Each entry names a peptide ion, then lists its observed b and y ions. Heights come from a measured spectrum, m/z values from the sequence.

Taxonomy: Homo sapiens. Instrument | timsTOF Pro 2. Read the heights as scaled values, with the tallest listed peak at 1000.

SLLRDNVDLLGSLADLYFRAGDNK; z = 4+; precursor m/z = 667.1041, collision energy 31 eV
(261.156, 322) "y_2",
(404.209, 360) "y_7^2+",
(433.204, 252) "y_4",
(457.241, 768) "b_8^2+",
(470.309, 290) "b_4",
(485.741, 207) "y_8^2+",
(504.241, 261) "y_5",
(513.783, 1000) "b_9^2+",
(542.283, 532) "y_9^2+",
(570.325, 127) "b_10^2+",
(585.336, 271) "b_5",
(598.835, 354) "b_11^2+",
(599.796, 392) "y_10^2+",
(635.315, 500) "y_11^2+",
(660.342, 217) "y_6",
(691.857, 376) "y_12^2+",
(698.893, 306) "b_13^2+",
(699.378, 178) "b_6",
(735.373, 669) "y_13^2+",
(763.884, 691) "y_14^2+",
(798.447, 487) "b_7",
(807.411, 395) "y_7",
(820.426, 258) "y_15^2+",
(876.968, 408) "y_16^2+",
(913.474, 436) "b_8",
(934.481, 299) "y_17^2+",
(970.474, 80) "y_8",
(1026.558, 405) "b_9",
(1083.558, 178) "y_9",
(1139.642, 137) "b_10",
(1196.663, 280) "b_11",
(1198.585, 252) "y_10",
(1269.622, 67) "y_11",
(1382.706, 162) "y_12"

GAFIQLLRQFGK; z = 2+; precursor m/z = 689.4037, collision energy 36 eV
(204.134, 371) "y_2",
(276.134, 1000) "b_3",
(351.203, 363) "y_3",
(389.218, 326) "b_4",
(479.261, 535) "y_4",
(517.277, 265) "b_5",
(630.361, 323) "b_6",
(635.362, 514) "y_5",
(743.445, 237) "b_7",
(748.446, 563) "y_6",
(861.531, 388) "y_7",
(899.546, 326) "b_8",
(989.589, 388) "y_8",
(1027.605, 396) "b_9",
(1102.673, 465) "y_9",
(1174.673, 290) "b_10",
(1231.695, 278) "b_11",
(1249.742, 445) "y_10"

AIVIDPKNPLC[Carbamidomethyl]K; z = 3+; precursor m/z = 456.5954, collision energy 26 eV
(307.143, 490) "y_2",
(380.213, 494) "y_6^2+",
(420.228, 241) "y_3",
(428.739, 1000) "y_7^2+",
(517.280, 668) "y_4",
(592.329, 374) "y_10^2+",
(631.323, 390) "y_5",
(759.418, 232) "y_6",
(856.471, 676) "y_7",
(971.498, 490) "y_8",
(1084.582, 162) "y_9"

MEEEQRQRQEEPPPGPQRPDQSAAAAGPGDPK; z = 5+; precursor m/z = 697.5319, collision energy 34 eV
(244.166, 345) "y_2",
(257.137, 350) "y_5^2+",
(285.648, 178) "y_6^2+",
(392.203, 324) "y_9^2+",
(416.214, 214) "y_4",
(513.267, 856) "y_5",
(570.288, 1000) "y_6",
(608.280, 426) "b_9^2+",
(641.307, 142) "y_14^2+",
(641.325, 919) "y_7",
(672.802, 286) "b_10^2+",
(712.362, 451) "y_8",
(737.323, 447) "b_11^2+",
(783.387, 44) "y_16^2+",
(783.400, 598) "y_9",
(785.849, 445) "b_12^2+",
(831.913, 146) "y_17^2+",
(834.376, 193) "b_13^2+",
(854.437, 83) "y_10",
(908.950, 305) "y_19^2+",
(911.413, 250) "b_15^2+",
(957.477, 61) "y_20^2+"

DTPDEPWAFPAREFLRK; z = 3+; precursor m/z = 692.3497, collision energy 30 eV
(314.135, 94) "b_3",
(429.162, 95) "b_4",
(508.804, 200) "y_8^2+",
(558.204, 117) "b_5",
(563.366, 102) "y_4",
(582.338, 166) "y_9^2+",
(617.856, 150) "y_10^2+",
(655.257, 98) "b_6",
(692.320, 145) "b_12^2+",
(710.896, 155) "y_11^2+",
(759.422, 535) "y_12^2+",
(823.944, 327) "y_13^2+",
(841.336, 103) "b_7",
(881.457, 245) "y_14^2+",
(912.373, 25) "b_8",
(929.984, 1000) "y_15^2+",
(1016.600, 106) "y_8",
(1059.442, 59) "b_9"

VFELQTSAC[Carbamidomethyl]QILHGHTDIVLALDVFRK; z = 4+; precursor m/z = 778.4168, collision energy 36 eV
(376.187, 725) "b_3",
(450.282, 587) "y_3",
(489.271, 816) "b_4",
(549.351, 615) "y_4",
(617.329, 174) "b_5",
(664.378, 1000) "y_5",
(777.462, 367) "y_6",
(848.499, 917) "y_7",
(876.446, 615) "b_8",
(961.583, 642) "y_8",
(1060.651, 716) "y_9",
(1153.625, 697) "y_20^2+",
(1197.142, 789) "y_21^2+"

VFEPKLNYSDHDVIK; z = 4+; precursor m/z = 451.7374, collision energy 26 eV
(376.187, 718) "b_3",
(407.209, 859) "y_7^2+",
(474.292, 670) "y_4",
(539.782, 1000) "b_9^2+",
(611.351, 259) "y_5",
(666.351, 412) "y_11^2+",
(714.878, 606) "y_12^2+",
(726.378, 729) "y_6",
(813.410, 253) "y_7",
(1090.516, 329) "y_9"

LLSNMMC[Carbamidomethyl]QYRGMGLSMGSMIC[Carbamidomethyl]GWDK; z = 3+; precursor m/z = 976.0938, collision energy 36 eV
(262.140, 463) "y_2",
(428.250, 469) "b_4",
(505.241, 418) "y_4",
(559.291, 836) "b_5",
(592.748, 362) "y_10^2+",
(636.265, 486) "y_11^2+",
(649.296, 565) "b_10^2+",
(665.271, 633) "y_5",
(690.331, 503) "b_6",
(721.317, 542) "y_13^2+",
(743.327, 667) "b_12^2+",
(771.838, 701) "b_13^2+",
(778.355, 407) "y_6",
(815.348, 712) "y_15^2+",
(828.380, 576) "b_14^2+",
(850.362, 350) "b_7",
(871.896, 791) "b_15^2+",
(893.399, 604) "y_16^2+",
(909.396, 367) "y_7",
(937.416, 582) "b_16^2+",
(965.927, 446) "b_17^2+",
(974.930, 537) "y_17^2+",
(978.421, 802) "b_8",
(996.428, 136) "y_8",
(1009.443, 622) "b_18^2+",
(1038.960, 554) "y_18^2+",
(1053.449, 198) "y_9",
(1074.963, 396) "b_19^2+",
(1118.975, 599) "y_19^2+",
(1131.505, 446) "b_20^2+",
(1141.484, 491) "b_9",
(1184.490, 491) "y_10",
(1184.495, 1000) "y_20^2+",
(1250.016, 559) "y_21^2+",
(1271.522, 316) "y_11",
(1297.585, 514) "b_10",
(1307.037, 136) "y_22^2+",
(1350.553, 396) "y_23^2+",
(1384.606, 305) "y_12",
(1390.584, 503) "b_24^2+",
(1441.627, 390) "y_13"

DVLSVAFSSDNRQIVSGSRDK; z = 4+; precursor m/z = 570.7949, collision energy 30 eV
(328.187, 249) "b_3",
(374.701, 409) "y_7^2+",
(415.219, 274) "b_4",
(505.273, 262) "y_4",
(562.294, 122) "y_5",
(573.323, 217) "y_10^2+",
(630.344, 214) "y_11^2+",
(649.326, 823) "y_6",
(687.858, 224) "y_12^2+",
(731.374, 873) "y_13^2+",
(732.393, 157) "b_7",
(748.395, 489) "y_7",
(766.889, 127) "b_14^2+",
(774.890, 411) "y_14^2+",
(848.424, 973) "y_15^2+",
(859.939, 22) "b_16^2+",
(861.479, 127) "y_8",
(883.943, 1000) "y_16^2+",
(933.477, 516) "y_17^2+",
(976.993, 287) "y_18^2+",
(1021.484, 22) "b_10"

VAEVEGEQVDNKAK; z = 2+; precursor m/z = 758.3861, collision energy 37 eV
(300.155, 1000) "b_3",
(399.224, 554) "b_4",
(460.288, 627) "y_4",
(528.266, 610) "b_5",
(575.315, 644) "y_5",
(585.288, 401) "b_6",
(674.383, 497) "y_6",
(714.330, 412) "b_7",
(802.442, 463) "y_7",
(842.389, 463) "b_8",
(931.484, 475) "y_8",
(988.506, 446) "y_9",
(1117.548, 282) "y_10",
(1216.617, 638) "y_11",
(1298.622, 294) "b_12",
(1369.659, 277) "b_13"

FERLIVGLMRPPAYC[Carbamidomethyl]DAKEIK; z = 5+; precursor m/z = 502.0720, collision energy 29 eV
(433.219, 411) "b_3",
(513.750, 1000) "y_8^2+",
(546.303, 542) "b_4",
(608.355, 458) "b_10^2+",
(646.321, 542) "y_11^2+",
(659.388, 885) "b_5",
(703.398, 417) "y_6",
(758.456, 573) "b_6",
(789.892, 615) "y_13^2+",
(863.429, 307) "y_7",
(1026.492, 484) "y_8",
(1059.553, 219) "b_18^2+"